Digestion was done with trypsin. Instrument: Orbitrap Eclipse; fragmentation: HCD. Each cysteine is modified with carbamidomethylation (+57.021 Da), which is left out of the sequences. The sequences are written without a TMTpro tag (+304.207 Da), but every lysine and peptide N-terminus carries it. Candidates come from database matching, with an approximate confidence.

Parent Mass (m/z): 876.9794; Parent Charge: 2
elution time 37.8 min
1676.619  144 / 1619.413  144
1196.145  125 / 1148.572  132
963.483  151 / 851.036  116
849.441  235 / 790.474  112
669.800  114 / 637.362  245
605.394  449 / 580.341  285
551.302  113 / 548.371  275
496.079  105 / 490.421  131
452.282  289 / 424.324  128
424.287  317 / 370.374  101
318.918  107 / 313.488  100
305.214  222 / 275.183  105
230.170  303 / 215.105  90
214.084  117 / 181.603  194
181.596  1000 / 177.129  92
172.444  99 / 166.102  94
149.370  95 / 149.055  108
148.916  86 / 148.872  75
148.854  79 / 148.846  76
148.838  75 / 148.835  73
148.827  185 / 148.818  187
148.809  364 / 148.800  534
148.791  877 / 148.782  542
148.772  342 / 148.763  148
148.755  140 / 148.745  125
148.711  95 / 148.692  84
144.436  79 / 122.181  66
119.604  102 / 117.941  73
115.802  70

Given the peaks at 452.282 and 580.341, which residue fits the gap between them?
They sit 128.059 apart, and that matches glutamine (Q) (residue mass 128.059).

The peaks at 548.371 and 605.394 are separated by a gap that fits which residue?
The gap equals 57.023 and corresponds to glycine (G), which has a residue mass of 57.021.

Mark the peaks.
mz,ion
305.214,whole tag
424.287,a1
452.282,b1
548.371,y2
580.341,b2
605.394,y3
637.362,b3
790.474,y5
849.441,b5
963.483,b6
1148.572,b8

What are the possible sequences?
FQGPDNGQGPK, 99%

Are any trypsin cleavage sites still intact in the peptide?
Missed cleavages: none.